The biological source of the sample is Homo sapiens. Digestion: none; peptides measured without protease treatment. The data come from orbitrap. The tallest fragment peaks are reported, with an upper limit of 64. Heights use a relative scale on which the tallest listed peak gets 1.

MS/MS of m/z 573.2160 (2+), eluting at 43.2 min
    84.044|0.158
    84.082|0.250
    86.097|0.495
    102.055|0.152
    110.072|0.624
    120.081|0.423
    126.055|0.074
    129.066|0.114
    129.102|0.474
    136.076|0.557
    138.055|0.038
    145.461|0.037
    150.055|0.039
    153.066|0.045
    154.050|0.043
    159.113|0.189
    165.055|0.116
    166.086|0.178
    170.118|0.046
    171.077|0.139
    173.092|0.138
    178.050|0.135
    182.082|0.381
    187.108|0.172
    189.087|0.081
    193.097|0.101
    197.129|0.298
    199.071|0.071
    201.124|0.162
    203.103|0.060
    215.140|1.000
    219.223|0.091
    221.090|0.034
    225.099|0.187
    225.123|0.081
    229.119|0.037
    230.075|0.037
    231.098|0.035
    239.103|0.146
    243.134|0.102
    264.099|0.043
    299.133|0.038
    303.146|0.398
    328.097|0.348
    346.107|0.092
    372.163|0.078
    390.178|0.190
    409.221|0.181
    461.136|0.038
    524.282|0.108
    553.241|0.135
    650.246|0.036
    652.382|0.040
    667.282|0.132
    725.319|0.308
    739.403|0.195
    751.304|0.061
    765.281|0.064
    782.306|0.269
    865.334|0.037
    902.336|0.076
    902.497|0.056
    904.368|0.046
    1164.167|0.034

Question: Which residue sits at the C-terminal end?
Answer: Phenylalanine, written F.

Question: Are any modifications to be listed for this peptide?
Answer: Modified: yes (oxidation on M3).

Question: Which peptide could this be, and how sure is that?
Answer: ESM(ox)DNYSHF
Certainty: 0.99

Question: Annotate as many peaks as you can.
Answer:
84.044,E-H2O immonium
102.055,a_1
110.072,H immonium
120.081,F immonium
136.076,Y immonium
166.086,y_1
189.087,a_2
199.071,b_2-H2O
303.146,y_2
346.107,b_3-H2O
372.163,y_3-H2O
390.178,y_3
461.136,b_4-H2O
553.241,y_4
667.282,y_5
765.281,y_6-NH3
782.306,y_6

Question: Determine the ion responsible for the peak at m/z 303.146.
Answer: That's y_2 at m/z 303.146, in other words the last 2 residues (HF), charge 1+.